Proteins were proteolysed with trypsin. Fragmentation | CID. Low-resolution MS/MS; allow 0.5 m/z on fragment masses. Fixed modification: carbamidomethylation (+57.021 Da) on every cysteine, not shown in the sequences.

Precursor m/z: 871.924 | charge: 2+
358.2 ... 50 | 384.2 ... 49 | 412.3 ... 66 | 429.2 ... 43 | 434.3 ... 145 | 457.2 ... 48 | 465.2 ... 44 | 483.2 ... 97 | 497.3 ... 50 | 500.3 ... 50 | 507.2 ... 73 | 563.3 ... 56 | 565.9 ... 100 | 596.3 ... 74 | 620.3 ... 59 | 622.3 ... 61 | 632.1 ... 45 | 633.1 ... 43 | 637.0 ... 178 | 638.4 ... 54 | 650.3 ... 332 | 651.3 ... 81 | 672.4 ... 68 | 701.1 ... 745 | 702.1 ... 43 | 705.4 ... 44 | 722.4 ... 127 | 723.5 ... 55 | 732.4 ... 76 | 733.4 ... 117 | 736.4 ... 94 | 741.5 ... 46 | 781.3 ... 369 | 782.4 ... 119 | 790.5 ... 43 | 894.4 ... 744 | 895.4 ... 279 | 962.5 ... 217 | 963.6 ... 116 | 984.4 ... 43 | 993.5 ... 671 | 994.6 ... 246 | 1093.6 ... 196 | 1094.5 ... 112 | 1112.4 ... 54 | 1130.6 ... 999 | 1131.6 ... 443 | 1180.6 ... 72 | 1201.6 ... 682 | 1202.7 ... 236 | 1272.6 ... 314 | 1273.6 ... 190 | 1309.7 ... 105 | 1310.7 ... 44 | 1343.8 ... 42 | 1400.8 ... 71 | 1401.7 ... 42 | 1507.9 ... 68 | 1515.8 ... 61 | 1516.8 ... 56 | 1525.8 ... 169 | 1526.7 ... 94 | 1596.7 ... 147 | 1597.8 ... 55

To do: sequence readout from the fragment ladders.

At charge 2+, a precursor m/z of 871.924 gives a neutral mass of 1741.833 Da.

y series (read from the C-terminus; start 19.018, water plus a proton):
y ion 434.3: +415.3 = residues left unassigned
y ion 563.3: +129.0 = E
y ion 650.3: +87.0 = S
y ion 781.3: +131.0 = M
y ion 894.4: +113.1 = L/I
y ion 993.5: +99.1 = V
y ion 1130.6: +137.1 = H
y ion 1201.6: +71.0 = A
y ion 1272.6: +71.0 = A
y ion 1343.8: +71.2 = A
y ion 1400.8: +57.0 = G
y ion 1515.8: +115.0 = D
The gap from the last y ion to the whole peptide (MH+) is 227.0, which corresponds to a gap that could be A + R, or K/Q + V, or L/I + N

The b ladder begins at 1.007 (a proton) and is read from the N-terminus:
b ion 962.5: +961.5 = residues left unassigned
b ion 1093.6: +131.1 = M
b ion 1180.6: +87.0 = S
b ion 1309.7: +129.1 = E
b ion 1525.8: +216.1 = a gap that could be D + T, or E + S
b ion 1596.7: +70.9 = A
From the last b ion up to MH+ less water: 128.1 = K/Q

That gives <227.0>DGAAAHVLMSE<216.1>A(K/Q); these steps do not settle the rest. L stands for leucine or isoleucine, which have the same mass.

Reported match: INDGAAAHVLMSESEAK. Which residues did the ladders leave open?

227.0: IN, 227.127 by calculation
216.1: SE, 216.075 by calculation
Its calculated mass is 1741.830 Da, and the precursor gives 1741.833.

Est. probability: 99%
Peak identities:
434.3	y4
497.3	y9^2
563.3	y5
565.9	y10^2
596.3	b7-NH3
637.0	y12^2
650.3	y6
651.3	y6+i
672.4	y13^2
701.1	y14^2
722.4	a8
732.4	b8-H2O
733.4	b8-NH3
781.3	y7
782.4	y7+i
894.4	y8
895.4	y8+i
962.5	b10
963.6	b10+i
993.5	y9
994.6	y9+i
1093.6	b11
1094.5	b11+i
1130.6	y10
1131.6	y10+i
1180.6	b12
1201.6	y11
1202.7	y11+i
1272.6	y12
1273.6	y12+i
1309.7	b13
1310.7	b13+i
1343.8	y13
1400.8	y14
1401.7	y14+i
1515.8	y15
1516.8	y15+i
1525.8	b15
1526.7	b15+i
1596.7	b16
1597.8	b16+i